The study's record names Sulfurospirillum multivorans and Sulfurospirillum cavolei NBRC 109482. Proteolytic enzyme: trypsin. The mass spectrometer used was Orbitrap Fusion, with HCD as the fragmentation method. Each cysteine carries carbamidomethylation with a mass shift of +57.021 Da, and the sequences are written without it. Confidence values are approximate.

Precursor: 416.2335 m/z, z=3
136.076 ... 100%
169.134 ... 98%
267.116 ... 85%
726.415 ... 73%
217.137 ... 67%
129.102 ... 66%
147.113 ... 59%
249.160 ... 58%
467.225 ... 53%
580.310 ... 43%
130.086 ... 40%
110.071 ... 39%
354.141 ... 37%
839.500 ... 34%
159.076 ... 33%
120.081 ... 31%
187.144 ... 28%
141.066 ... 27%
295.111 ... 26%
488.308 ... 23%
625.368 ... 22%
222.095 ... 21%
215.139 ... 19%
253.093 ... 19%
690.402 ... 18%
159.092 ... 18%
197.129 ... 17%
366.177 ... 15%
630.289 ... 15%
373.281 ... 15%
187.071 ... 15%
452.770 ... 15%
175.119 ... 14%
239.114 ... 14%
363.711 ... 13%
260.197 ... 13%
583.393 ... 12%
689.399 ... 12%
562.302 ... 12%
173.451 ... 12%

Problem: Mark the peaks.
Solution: 147.113 = y1 +K | 260.197 = y2 +L | 373.281 = y3 +L | 187.144 = y3^2+ | 488.308 = y4 +D | 625.368 = y5 +H | 726.415 = y6 +T | 363.711 = y6^2+ | 839.500 = y7 +I | 129.102 = y1-18 | 130.086 = y1-17 | 217.137 = a2 | 354.141 = internal THD | 366.177 = internal HDL | 467.225 = internal ITHD | 110.071 = imm H | 136.076 = imm Y

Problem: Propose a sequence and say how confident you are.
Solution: {"IMYITHDLLK": "99%"}

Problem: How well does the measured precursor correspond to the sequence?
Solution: Compared with the calculated m/z (416.2337), the error amounts to -0.4 ppm.